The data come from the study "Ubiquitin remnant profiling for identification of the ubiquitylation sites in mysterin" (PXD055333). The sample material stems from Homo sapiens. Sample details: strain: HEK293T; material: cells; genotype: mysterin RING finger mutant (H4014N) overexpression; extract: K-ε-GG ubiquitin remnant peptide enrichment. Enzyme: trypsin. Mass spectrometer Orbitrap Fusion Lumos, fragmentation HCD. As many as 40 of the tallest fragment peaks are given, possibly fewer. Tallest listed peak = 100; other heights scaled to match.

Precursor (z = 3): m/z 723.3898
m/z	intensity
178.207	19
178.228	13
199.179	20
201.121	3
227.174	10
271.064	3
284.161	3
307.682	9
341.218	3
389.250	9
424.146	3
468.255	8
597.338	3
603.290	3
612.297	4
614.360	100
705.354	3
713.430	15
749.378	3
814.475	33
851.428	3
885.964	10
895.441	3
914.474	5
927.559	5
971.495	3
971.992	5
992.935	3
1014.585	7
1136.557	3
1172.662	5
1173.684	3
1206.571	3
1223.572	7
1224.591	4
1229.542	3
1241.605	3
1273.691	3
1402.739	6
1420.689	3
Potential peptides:
* LLNGPGDVETGTSITVPQK(gg)K (99%)
Modifications: a diglycine remnant of ubiquitin on K19
Chemical formula: C93H158N26O33
Calculated mass: 2167.1485 Da
Matched intensity: 80%
Protein: Putative divalent cation/proton antiporter TMEM165 (TMEM165, Q9HC07)
Location: 209-228
Interpreted peaks:
178.207	19	?
178.228	13	?
199.179	20	a2
201.121	3	SI internal
227.174	10	b2
271.064	3	?
284.161	3	?
307.682	9	y4++
341.218	3	b3
389.250	9	y2
424.146	3	?
468.255	8	PQK(gg) internal
597.338	3	y4-NH3
603.290	3	?
612.297	4	?
614.360	100	y4
705.354	3	?
713.430	15	y5
749.378	3	b8-NH3
814.475	33	y6
851.428	3	?
885.964	10	y16++
895.441	3	b9
914.474	5	y17++
927.559	5	y7
971.495	3	y18++
971.992	5	y18++ iso1
992.935	3	?
1014.585	7	y8
1136.557	3	b12-H2O
1172.662	5	y10
1173.684	3	?
1206.571	3	?
1223.572	7	b13-H2O
1224.591	4	?
1229.542	3	?
1241.605	3	b13
1273.691	3	y11
1402.739	6	y12
1420.689	3	?